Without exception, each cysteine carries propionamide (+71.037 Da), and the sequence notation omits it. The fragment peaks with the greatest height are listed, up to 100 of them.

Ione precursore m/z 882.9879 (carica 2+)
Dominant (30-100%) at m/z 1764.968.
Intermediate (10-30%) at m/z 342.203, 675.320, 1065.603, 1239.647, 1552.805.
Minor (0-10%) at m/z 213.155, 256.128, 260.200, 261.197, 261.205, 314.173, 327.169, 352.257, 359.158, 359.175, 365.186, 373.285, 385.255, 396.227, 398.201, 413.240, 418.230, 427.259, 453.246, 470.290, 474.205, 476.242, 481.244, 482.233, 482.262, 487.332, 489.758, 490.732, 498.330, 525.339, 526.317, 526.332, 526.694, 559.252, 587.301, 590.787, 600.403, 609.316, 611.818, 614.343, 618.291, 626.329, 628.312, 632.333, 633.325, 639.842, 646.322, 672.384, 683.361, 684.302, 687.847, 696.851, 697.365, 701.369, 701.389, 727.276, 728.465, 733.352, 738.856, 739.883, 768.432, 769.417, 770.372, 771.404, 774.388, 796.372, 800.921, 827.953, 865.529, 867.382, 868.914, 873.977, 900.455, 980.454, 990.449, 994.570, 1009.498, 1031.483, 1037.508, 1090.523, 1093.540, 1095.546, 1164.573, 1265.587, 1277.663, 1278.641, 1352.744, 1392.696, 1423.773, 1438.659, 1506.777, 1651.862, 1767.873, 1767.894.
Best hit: LVEALCAEHQINLIK [99%]
Formula: C78H133N21O23S; Theoretical neutral mass: 1763.9604 Da; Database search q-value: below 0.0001; Organism: Homo sapiens; Measured neutral mass: 1763.961 Da
Fragment annotation: 260.200 (y2), 314.173 (int(EAL)), 342.203 (b3), 359.175 (int(ALC)), 373.285 (y3), 413.240 (b4), 470.290 (y4-NH3), 487.332 (y4), 498.330 (a5), 526.317 (b5), 600.403 (y5), 611.818 (y10-NH3 2+), 639.842 (b11 2+), 687.847 (b12-H2O 2+), 696.851 (b12 2+), 728.465 (y6), 771.404 (b7), 800.921 (b14-H2O 2+), 865.529 (y7), 873.977 (precursor-H2O 2+), 900.455 (b8), 994.570 (y8), 1037.508 (b9), 1065.603 (y9), 1239.647 (y10), 1278.641 (b11), 1352.744 (y11), 1392.696 (b12), 1423.773 (y12), 1552.805 (y13), 1651.862 (y14), 1764.968 (precursor)

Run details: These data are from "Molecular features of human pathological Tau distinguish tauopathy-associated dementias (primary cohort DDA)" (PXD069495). The sample was taken from Homo sapiens. Experimental condition: material: cerebral cortex; clinical group: chronic traumatic encephalopathy; extract: sarkosyl-insoluble fraction. Digestion: trypsin. The data come from timsTOF Pro.